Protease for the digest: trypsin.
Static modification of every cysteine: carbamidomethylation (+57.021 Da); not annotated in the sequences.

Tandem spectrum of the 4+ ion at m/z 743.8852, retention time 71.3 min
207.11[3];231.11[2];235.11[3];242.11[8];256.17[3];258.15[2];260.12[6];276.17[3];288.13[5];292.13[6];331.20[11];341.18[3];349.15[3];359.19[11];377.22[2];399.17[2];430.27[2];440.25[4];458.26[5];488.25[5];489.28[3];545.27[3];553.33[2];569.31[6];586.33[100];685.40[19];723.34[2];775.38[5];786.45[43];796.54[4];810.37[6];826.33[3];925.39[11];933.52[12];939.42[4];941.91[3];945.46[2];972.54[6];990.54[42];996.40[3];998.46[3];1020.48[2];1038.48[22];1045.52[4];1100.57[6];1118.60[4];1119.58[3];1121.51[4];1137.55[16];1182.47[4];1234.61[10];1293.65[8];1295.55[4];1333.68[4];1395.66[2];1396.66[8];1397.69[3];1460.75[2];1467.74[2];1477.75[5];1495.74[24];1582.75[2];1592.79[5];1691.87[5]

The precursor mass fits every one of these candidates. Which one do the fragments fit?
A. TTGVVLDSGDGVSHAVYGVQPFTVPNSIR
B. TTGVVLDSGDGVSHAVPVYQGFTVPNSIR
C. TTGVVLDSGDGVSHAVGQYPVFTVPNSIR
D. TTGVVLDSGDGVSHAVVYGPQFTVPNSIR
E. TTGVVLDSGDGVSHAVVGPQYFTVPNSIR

Select B (TTGVVLDSGDGVSHAVPVYQGFTVPNSIR). Count of matched b and y ions: 13 for A, 16 for B, 13 for C, 13 for D and 13 for E.

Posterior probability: 99%
Fragment matches: b3-H2O (242.11) | GVV internal (256.17) | TGV internal (258.15) | b3 (260.12) | YQ internal (292.13) | a4 (331.20) | b4-H2O (341.18) | YQG internal (349.15) | b4 (359.19) | a5 (430.27) | b5-H2O (440.25) | b5 (458.26) | PVYQ internal (488.25) | y4 (489.28) | PVYQG internal (545.27) | b6-H2O (553.33) | y5-NH3 (569.31) | y5 (586.33) | y6 (685.40) | y7 (786.45) | y8 (933.52) | b10 (945.46) | y9-H2O (972.54) | y9 (990.54) | y21++ (1100.57) | y10 (1118.60) | b15 (1396.66) | y13-NH3 (1460.75) | a16 (1467.74) | b16 (1495.74) | b17 (1592.79) | b18 (1691.87)